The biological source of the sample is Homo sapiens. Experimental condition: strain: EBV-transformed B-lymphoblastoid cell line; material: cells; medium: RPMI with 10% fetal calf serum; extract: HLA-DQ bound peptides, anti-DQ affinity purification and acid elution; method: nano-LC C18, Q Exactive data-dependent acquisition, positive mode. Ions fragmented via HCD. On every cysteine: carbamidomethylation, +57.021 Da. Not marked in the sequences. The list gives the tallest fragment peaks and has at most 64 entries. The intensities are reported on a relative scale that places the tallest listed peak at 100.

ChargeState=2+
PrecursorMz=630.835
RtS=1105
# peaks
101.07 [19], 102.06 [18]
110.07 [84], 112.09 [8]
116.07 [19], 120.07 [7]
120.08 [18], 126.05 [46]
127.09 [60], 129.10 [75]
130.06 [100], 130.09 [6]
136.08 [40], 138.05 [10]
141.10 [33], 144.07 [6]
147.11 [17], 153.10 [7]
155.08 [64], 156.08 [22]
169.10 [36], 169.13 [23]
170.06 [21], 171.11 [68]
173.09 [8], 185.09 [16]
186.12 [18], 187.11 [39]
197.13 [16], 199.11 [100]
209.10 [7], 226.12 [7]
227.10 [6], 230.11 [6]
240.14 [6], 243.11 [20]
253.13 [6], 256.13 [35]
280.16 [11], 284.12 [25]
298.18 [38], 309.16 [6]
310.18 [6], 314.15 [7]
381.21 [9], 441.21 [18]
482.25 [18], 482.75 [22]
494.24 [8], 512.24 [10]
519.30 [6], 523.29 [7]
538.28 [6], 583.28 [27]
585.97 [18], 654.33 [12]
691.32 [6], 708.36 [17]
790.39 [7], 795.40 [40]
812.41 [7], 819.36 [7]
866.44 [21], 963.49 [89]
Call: TPVPASGQAAAYK
Assignment confidence: 99%
Modified residues: none
Chemical formula: C56H89N15O18
From protein: Voltage-dependent R-type calcium channel subunit alpha-1E (CACNA1E, Q15878)
Location: 28-40
Taxon: Homo sapiens
Annotated peaks: 147.11 y1, 310.18 y2, 381.21 y3, 523.29 y5, 708.36 y7, 795.40 y8, 866.44 y9, 963.49 y10, 482.25 y10++, 199.11 b2, 298.18 b3, 129.10 y1-H2O, 130.09 y1-NH3, 280.16 b3-H2O, 171.11 a2, 256.13 int PAS, 441.21 int PASGQ, 512.24 int PASGQA, 101.07 imm Q, 136.08 imm Y